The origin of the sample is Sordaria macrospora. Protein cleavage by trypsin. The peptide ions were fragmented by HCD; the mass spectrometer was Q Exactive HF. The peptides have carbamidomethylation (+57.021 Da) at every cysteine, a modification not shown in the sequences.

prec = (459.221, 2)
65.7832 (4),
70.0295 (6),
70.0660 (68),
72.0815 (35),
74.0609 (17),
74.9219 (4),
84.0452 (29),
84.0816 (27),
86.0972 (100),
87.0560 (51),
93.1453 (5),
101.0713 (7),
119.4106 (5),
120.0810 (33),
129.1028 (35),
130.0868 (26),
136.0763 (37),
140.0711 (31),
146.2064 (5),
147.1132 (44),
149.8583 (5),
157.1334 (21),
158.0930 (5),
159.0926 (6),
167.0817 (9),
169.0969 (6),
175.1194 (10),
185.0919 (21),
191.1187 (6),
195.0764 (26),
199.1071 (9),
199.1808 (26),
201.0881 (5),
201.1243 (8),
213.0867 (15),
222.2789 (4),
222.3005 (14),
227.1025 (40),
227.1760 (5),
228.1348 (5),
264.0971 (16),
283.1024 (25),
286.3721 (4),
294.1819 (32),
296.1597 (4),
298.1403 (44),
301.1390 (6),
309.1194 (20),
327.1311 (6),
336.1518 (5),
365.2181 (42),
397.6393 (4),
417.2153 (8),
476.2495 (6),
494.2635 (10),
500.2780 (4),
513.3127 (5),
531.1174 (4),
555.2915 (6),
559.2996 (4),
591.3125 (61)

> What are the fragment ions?
y1 at 147.1132, y2 at 294.1819, y3 at 365.2181, y4 at 494.2635, y5 at 591.3125, y5++ at 296.1597, b2 at 213.0867, b3 at 327.1311, y1-H2O at 129.1028, y1-NH3 at 130.0868, y4-H2O at 476.2495, b2-H2O at 195.0764, b3-H2O at 309.1194, a1 at 84.0452, a2 at 185.0919, internal-PEA at 298.1403, immonium P at 70.0660, immonium T at 74.0609, immonium K-NH3 at 84.0816, immonium N at 87.0560, immonium Q at 101.0713, immonium F at 120.0810

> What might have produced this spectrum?
[Gln->pyro-Glu]-QTNPEAFK (confident, 99%)

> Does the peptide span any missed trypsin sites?
No missed cleavages.